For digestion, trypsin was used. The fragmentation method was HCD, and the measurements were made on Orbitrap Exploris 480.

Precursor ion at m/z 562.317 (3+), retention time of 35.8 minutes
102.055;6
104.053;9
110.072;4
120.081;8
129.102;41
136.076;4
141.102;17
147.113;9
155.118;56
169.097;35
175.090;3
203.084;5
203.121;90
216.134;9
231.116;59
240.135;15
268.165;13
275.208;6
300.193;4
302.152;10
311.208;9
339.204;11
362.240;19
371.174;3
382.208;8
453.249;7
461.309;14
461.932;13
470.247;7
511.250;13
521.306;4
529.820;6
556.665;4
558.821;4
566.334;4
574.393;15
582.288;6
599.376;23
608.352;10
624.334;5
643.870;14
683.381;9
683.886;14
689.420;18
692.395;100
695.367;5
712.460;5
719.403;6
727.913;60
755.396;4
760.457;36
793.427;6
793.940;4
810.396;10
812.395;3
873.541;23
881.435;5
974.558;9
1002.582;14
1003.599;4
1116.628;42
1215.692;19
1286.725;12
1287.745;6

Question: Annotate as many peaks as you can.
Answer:
147.11 y_1 +K
275.21 y_2 +K
362.24 y_3 +S
461.31 y_4 +V
574.39 y_5 +I
689.42 y_6 +D
760.46 y_7 +A
873.54 y_8 +L
1002.58 y_9 +E
1116.63 y_10 +N
558.82 y_10++
1215.69 y_11 +V
608.35 y_11++
1286.73 y_12 +A
643.87 y_12++
692.40 y_13++ +P
461.93 y_13+++
727.91 y_14++ +A
793.43 y_15++ +M
231.12 b_2 +VM
302.15 b_3 +A
470.25 b_5 +PA
812.40 b_8 +VNE
129.10 y_1-H2O
683.89 y_13-NH3++
719.40 y_14-NH3++
203.12 a_2
141.10 int(AP-CO)
169.10 int(AP)
175.09 int(MA-CO)
203.08 int(MA)
216.13 int(SK)
240.14 int(APA)
268.17 int(PAV)
300.19 int(IVS)
339.20 int(APAV)
371.17 int(MAPA)
382.21 int(PAVN)
511.25 int(PAVNE)
624.33 int(PAVNEL)
102.06 Imm-E
104.05 Imm-M

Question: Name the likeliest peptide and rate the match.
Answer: VMAPAVNELADIVSKK 99%